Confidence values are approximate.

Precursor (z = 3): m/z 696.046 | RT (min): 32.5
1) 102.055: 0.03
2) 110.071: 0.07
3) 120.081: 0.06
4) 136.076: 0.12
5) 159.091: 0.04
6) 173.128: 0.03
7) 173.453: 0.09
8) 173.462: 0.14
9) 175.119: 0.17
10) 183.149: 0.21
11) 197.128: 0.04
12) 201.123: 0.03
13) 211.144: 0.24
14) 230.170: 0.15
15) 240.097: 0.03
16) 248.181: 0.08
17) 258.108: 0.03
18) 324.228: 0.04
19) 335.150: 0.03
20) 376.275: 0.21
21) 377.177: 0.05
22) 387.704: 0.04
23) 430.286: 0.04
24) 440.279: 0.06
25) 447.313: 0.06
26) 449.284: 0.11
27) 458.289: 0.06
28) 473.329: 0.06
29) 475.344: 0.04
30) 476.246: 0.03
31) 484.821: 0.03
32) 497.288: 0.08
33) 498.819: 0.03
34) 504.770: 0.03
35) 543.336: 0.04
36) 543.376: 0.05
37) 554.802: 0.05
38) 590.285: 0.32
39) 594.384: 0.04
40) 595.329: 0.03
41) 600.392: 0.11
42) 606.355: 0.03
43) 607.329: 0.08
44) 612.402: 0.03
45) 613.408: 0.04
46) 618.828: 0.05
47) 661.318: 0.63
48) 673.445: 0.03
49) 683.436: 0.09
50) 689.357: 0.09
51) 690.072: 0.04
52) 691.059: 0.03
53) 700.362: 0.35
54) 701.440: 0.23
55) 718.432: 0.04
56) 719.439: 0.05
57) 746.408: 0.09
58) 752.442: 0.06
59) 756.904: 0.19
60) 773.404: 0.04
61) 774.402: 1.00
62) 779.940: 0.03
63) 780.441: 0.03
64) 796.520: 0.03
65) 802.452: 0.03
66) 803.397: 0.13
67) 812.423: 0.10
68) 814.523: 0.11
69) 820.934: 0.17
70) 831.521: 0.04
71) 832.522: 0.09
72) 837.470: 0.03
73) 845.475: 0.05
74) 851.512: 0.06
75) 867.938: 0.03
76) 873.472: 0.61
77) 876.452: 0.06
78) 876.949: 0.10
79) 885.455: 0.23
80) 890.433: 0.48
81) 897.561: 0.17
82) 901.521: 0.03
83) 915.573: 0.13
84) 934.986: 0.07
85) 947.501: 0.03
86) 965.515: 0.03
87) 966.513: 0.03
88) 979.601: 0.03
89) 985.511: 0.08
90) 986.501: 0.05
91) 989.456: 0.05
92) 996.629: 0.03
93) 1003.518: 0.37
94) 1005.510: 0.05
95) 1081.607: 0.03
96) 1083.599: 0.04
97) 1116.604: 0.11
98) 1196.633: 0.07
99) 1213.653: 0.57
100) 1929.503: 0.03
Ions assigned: [(175.119, "y1 +R"), (377.177, "y3 +SD"), (476.246, "y4 +V"), (689.357, "y6 +VN"), (803.397, "y7 +N"), (890.433, "y8 +S"), (1003.518, "y9 +L"), (1116.604, "y10 +L"), (1213.653, "y11 +P"), (607.329, "y11++"), (590.285, "b3 +(tmt)-C(cam)AE"), (661.318, "b4 +A"), (774.402, "b5 +L"), (873.472, "b6 +V"), (1083.599, "b8 +PL"), (985.511, "y9-H2O"), (986.501, "y9-NH3"), (1196.633, "y11-NH3"), (746.408, "a5"), (845.475, "a6"), (173.128, "int. LS-CO"), (183.149, "int. PL-CO"), (197.128, "int. VP"), (201.123, "int. LS"), (211.144, "int. PL"), (324.228, "int. PLL"), (102.055, "Imm-E"), (230.170, "cleaved tag")]
Shortlist:
1. (tmt)-C(cam)AEALVPLLSNVNVSDR - 99%
Modifications: a TMT 6/10/11-plex tag on the N-terminus and carbamidomethylation on C1 | Formula: C86[13C]4H153N24[15N]O29S | Theoretical neutral mass: 2085.1091 Da | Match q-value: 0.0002 | Protein: Serine/threonine-protein phosphatase 6 regulatory ankyrin repeat subunit A (ANKRD28, O15084) | Protein positions: 122-138 | Species: Homo sapiens
Probably mixed in: (tmt)-EFVLLPAASELAHVK(tmt)/3 at m/z 694.75, with y1 376.275, y2 475.344, y3 612.402, y4 683.436, b4 718.432, y5 796.520, b5 831.521

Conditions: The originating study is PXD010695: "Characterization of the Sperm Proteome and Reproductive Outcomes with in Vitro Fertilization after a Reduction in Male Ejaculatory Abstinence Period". Taxonomy: Homo sapiens. Conditions of this sample: material: sperm from semen; clinical group: normal. Digestion was done with trypsin. Note that the data were acquired on Orbitrap Fusion with HCD fragmentation.